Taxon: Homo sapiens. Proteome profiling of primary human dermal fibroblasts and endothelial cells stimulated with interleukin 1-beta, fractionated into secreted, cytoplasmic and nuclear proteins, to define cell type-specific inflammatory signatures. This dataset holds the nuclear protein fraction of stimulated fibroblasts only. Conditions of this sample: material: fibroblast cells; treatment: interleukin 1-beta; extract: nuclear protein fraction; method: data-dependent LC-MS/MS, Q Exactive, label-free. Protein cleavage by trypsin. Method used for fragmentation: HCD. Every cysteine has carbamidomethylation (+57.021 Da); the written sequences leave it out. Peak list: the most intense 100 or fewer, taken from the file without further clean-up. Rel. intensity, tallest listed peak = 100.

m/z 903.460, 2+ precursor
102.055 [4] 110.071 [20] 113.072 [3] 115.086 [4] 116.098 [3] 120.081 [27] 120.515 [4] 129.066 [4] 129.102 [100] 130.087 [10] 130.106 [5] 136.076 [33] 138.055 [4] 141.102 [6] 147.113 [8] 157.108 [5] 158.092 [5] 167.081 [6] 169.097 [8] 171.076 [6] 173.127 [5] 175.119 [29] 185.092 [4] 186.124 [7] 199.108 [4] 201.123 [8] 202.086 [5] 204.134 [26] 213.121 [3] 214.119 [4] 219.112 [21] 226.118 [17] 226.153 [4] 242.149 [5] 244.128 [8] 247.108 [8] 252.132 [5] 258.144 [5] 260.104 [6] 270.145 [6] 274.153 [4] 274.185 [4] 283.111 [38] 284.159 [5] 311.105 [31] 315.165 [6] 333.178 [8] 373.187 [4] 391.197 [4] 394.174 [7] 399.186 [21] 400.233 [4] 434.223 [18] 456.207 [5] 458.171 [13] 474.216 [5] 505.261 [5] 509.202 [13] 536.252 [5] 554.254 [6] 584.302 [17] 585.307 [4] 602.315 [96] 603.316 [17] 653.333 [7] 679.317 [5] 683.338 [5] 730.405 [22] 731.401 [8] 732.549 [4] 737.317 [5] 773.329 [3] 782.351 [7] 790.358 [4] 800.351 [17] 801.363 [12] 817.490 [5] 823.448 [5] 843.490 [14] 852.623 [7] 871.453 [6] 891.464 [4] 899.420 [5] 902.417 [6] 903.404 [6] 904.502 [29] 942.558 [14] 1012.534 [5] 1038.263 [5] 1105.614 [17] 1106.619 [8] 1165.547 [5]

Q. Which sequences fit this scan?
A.
1) M[Oxidation]YFDKYVLKPATEGK (99%)

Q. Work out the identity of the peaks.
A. 102.055 -> E immonium; 120.081 -> F immonium; 129.102 -> y1-18; 130.087 -> y1-17; 130.106 -> y1-18 13C; 136.076 -> Y immonium; 141.102 -> PA-28 internal; 147.113 -> y1; 169.097 -> PA internal; 186.124 -> y2-18; 204.134 -> y2; 226.153 -> KP internal; 244.128 -> DK internal; 247.108 -> b2-64; 252.132 -> PAT-18 internal; 270.145 -> PAT internal; 283.111 -> a2; 311.105 -> b2; 315.165 -> y3-18; 333.178 -> y3; 391.197 -> FDK internal; 394.174 -> b3-64; 399.186 -> PATE internal; 434.223 -> y4; 456.207 -> PATEG internal; 458.171 -> b3; 505.261 -> y5; 509.202 -> b4-64; 584.302 -> y6-18; 585.307 -> y6-18 13C; 602.315 -> y6; 603.316 -> y6 13C; 730.405 -> y7; 843.490 -> y8; 871.453 -> p-64(2+); 942.558 -> y9; 1105.614 -> y10; 1106.619 -> y10 13C

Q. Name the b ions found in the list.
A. b2 and b3.

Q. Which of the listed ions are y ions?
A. y1, y2, y3, y4, y5, y6, y7, y8, y9 and y10.